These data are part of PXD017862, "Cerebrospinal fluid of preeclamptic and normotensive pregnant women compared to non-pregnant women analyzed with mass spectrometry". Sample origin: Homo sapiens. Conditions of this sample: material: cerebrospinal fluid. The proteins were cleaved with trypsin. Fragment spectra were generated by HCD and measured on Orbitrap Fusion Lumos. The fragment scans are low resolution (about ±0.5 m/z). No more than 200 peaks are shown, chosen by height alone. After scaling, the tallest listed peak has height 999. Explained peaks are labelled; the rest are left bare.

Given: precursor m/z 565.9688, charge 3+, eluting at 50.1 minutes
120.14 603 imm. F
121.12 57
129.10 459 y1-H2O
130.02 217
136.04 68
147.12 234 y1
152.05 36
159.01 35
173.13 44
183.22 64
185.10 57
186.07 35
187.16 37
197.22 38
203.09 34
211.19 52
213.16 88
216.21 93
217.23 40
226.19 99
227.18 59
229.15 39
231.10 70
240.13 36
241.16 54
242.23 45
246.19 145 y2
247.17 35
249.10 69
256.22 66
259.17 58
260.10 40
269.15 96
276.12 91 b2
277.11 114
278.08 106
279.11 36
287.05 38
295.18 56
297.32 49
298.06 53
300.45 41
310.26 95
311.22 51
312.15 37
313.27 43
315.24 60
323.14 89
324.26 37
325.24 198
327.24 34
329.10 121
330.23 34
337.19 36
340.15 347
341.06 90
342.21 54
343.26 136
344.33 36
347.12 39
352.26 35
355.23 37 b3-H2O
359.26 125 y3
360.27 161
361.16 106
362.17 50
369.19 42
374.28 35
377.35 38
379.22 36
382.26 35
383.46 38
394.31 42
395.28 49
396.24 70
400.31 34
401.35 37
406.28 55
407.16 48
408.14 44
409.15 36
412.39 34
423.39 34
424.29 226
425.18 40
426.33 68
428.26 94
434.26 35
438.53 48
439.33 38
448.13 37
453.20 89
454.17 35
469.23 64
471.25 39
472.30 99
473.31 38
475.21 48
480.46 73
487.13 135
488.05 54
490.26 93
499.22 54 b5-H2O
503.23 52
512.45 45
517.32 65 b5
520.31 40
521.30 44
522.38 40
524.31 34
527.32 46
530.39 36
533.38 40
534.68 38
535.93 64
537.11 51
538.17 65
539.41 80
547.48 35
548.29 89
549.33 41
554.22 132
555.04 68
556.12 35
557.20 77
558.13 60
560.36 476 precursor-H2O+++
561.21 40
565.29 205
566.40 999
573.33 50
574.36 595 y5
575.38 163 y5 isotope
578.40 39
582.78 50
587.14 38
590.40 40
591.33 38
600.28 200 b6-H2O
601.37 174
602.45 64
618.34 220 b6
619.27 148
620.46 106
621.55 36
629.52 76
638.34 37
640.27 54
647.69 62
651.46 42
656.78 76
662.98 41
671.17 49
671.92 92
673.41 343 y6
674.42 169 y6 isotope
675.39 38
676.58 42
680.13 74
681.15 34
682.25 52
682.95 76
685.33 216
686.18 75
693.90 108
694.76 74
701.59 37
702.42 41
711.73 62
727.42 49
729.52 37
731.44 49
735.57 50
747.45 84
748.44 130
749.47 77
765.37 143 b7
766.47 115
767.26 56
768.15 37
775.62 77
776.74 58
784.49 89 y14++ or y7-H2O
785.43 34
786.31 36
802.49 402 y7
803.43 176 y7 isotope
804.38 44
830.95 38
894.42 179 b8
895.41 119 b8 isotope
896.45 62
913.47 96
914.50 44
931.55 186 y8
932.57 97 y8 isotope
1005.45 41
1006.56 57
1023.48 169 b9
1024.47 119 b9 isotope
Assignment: KFPSGTFEQ(deam)VSQLVK
Confidence: very strong, 99%
Modifications: deamidation on Q9
Precursor error: -2.0 ppm
Share of listed intensity explained: 32%
Cleavages seen: 10 of 14
Source protein: Vitamin D-binding protein (GC, P02774)
Taxon: Homo sapiens
Measured neutral mass: 1694.885 Da
Stretches of unproven order: K1-F2, P3-G5, S11-Q12